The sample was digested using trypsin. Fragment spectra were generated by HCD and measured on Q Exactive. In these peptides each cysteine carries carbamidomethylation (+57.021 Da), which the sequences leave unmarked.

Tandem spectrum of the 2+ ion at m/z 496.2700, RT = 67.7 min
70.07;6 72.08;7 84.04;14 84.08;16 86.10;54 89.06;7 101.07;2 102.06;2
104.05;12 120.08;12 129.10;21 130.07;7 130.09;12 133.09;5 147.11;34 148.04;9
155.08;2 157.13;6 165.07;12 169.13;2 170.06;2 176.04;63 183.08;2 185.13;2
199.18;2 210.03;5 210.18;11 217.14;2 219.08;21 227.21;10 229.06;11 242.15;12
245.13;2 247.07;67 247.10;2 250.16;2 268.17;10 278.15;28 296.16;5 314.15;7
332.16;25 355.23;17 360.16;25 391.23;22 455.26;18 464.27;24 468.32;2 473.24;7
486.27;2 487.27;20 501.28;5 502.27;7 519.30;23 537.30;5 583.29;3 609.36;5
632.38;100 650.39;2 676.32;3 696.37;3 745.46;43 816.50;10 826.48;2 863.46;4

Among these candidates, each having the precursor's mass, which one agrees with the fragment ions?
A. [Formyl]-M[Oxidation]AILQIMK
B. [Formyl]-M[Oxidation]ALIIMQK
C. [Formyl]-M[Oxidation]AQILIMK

Best fit: A

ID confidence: 90%
Matched peaks:
- Imm-Q-17, 84.04
- Imm-K-17, 84.08
- Imm-L/I, 86.10
- Imm-Q, 101.07
- Imm-M, 104.05
- y1-18, 129.10
- y1-17, 130.09
- y1, 147.11
- a1, 148.04
- internal AI-28, 157.13
- b1, 176.04
- b2-64, 183.08
- internal AI, 185.13
- internal IM-28, 217.14
- a2, 219.08
- b2-18, 229.06
- internal LQ, 242.15
- internal IM, 245.13
- b2, 247.07
- y2, 278.15
- b3-64, 296.16
- a3, 332.16
- internal ILQ, 355.23
- b3, 360.16
- y3, 391.23
- prec-64(2+), 464.27
- b4, 473.24
- internal LQIM, 486.27
- prec-18(2+), 487.27
- y4-18, 501.28
- y4-17, 502.27
- y4, 519.30
- b5-64, 537.30
- b5-18, 583.29
- y5, 632.38
- b6-64, 650.39
- b6-18, 696.37
- y6, 745.46
- y7, 816.50